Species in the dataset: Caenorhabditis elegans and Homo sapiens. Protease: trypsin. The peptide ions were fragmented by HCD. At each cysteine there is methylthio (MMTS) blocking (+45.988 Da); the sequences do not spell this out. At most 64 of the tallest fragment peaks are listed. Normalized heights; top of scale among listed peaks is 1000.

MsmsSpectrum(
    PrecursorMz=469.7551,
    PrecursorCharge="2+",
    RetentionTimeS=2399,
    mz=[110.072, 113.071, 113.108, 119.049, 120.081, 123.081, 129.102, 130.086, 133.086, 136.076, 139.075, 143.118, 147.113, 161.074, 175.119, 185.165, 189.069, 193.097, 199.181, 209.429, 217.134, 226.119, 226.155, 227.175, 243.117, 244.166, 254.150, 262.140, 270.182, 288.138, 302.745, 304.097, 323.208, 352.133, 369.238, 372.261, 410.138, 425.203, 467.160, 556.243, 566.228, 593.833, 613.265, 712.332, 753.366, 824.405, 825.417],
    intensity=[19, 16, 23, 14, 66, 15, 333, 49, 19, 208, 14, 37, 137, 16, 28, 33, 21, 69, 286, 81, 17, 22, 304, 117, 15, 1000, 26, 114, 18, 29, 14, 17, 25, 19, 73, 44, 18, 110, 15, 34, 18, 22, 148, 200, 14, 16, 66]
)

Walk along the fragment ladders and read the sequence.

Precursor m/z 469.7551, charge 2+, neutral mass 937.496 Da.

The y ions, taken from the C-terminus, build up from water plus a proton (19.018):
y1 147.113: +128.095 = K
y2 262.140: +115.027 = D
y3 425.203: +163.063 = Y
y4 556.243: +131.040 = M
y5 613.265: +57.022 = G
y6 712.332: +99.067 = V
y7 825.417: +113.085 = L/I
Last y ion to MH+: 113.09 = L/I

Matched peptide: ILVGMYDK. Calculated mass: 937.494 Da. These steps cannot tell L from I.

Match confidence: 99%
Explained peaks: 147.113 y1 | 262.140 y2 | 425.203 y3 | 556.243 y4 | 613.265 y5 | 712.332 y6 | 825.417 y7 | 227.175 b2 | 129.102 y1-H2O | 130.086 y1-NH3 | 199.181 a2 | 270.182 internal-LVG | 288.138 internal-VGM | 352.133 internal-GMY | 410.138 internal-MYD | 467.160 internal-GMYD | 136.076 imm Y